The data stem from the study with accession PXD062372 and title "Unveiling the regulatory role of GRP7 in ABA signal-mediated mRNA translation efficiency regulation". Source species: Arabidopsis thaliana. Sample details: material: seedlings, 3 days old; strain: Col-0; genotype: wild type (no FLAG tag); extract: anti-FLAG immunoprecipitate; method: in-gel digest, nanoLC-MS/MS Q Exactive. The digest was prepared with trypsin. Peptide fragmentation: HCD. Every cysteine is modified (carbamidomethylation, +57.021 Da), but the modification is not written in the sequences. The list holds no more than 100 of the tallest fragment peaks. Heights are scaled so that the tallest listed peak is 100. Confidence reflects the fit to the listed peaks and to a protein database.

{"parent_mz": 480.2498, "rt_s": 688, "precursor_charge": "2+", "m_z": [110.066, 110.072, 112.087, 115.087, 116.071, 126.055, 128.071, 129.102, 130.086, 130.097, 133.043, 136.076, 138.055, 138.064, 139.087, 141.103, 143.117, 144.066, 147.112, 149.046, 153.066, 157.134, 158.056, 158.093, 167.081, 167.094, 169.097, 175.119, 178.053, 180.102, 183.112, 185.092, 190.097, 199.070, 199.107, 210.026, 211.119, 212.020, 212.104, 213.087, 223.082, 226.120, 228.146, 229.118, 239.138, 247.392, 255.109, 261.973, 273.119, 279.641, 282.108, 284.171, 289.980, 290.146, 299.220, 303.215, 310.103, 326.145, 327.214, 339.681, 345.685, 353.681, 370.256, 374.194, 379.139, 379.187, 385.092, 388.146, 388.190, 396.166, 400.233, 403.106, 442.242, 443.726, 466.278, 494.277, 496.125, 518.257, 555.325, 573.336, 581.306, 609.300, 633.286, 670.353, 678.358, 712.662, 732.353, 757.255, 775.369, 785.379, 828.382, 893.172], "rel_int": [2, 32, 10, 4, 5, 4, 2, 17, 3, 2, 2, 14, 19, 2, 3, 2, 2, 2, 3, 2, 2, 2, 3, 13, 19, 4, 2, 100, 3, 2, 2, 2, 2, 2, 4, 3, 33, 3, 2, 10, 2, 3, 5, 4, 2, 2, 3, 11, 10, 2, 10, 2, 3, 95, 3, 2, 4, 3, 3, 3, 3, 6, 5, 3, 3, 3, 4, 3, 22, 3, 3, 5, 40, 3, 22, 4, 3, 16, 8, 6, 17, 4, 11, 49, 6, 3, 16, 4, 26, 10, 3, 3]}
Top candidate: ARVDLDDR
Estimated confidence: firm, 99%
Molecular formula: C38H66N14O15 | Calculated mass: 958.4832 Da | Precursor mass error: +1.9 ppm | Intensity explained: 51% | Cleavages seen: 6 of 7 | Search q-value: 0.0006 | Neutral mass: 958.485 Da
Assigned peaks:
- y1, 175.119
- y2, 290.146
- b6, 670.353
- b4, 442.242
- b2-NH3, 211.119
- y6, 732.353
- y4, 518.257
- y1-NH3, 158.093
- y5, 633.286
- y2-NH3, 273.119
- imm(R-NH3), 112.087
- b7, 785.379
- b5, 555.325
- b2, 228.146
- int. DL, 229.118
- y3-NH3, 388.146
- b3, 327.214
- a3, 299.220